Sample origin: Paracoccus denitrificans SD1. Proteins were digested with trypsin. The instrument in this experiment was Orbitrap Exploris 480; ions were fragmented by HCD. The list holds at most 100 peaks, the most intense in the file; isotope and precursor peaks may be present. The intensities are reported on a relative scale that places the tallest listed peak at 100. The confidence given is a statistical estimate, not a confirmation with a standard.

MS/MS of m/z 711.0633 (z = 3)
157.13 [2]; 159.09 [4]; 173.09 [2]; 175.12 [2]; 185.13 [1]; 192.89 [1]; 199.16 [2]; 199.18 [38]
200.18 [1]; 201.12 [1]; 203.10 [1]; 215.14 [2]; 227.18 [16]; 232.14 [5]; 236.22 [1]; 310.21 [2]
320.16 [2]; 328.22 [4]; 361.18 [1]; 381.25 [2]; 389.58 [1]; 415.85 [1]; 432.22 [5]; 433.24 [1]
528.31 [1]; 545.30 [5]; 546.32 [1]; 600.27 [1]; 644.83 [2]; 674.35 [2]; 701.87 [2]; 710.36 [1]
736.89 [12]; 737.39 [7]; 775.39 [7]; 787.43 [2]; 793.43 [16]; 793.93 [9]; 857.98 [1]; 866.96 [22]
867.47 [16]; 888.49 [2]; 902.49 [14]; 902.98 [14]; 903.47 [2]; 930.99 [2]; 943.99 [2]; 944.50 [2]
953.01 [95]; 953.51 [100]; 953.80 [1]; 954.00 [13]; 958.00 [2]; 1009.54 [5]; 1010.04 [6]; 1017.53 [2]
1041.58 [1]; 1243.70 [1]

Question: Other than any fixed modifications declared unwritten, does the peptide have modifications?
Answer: Nope.

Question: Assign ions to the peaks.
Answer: 175.12 = y1 +R, 232.14 = y2 +G, 361.18 = y3 +E, 432.22 = y4 +A, 545.30 = y5 +I, 674.35 = y6 +E, 775.39 = y7 +T, 888.49 = y8 +I, 1017.53 = y9 +E, 644.83 = y11 2+ +RD, 736.89 = y13 2+ +AI, 793.43 = y14 2+ +L, 866.96 = y15 2+ +F, 902.49 = y16 2+ +A, 953.01 = y17 2+ +T, 1009.54 = y18 2+ +I, 227.18 = b2 +LI, 328.22 = b3 +T, 546.32 = b5 +AF, 1243.70 = b11, 943.99 = y17-H2O 2+, 944.50 = y17-NH3 2+, 310.21 = b3-H2O, 381.25 = b4-H2O, 528.31 = b5-H2O, 199.18 = a2, 157.13 = internal LA-CO, 173.09 = internal TA, 185.13 = internal LA, 215.14 = internal IT, 433.24 = internal ITAF, 200.18 = a2 isotope, 737.39 = y13 2+ isotope, 793.93 = y14 2+ isotope, 867.47 = y15 2+ isotope, 902.98 = y16 2+ isotope, 953.51 = y17 2+ isotope, 954.00 = y17 2+ 2nd isotope, 1010.04 = y18 2+ isotope

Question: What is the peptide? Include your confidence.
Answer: {"LITAFLAIRDEITEIAEGR": "confident"}

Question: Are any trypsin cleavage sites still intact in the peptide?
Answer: The missed-cleavage count is 1, with no cut after R9.

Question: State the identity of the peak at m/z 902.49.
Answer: You are looking at y16 2+ at m/z 902.49, which corresponds to the last 16 residues (AFLAIRDEITEIAEGR), charge 2+.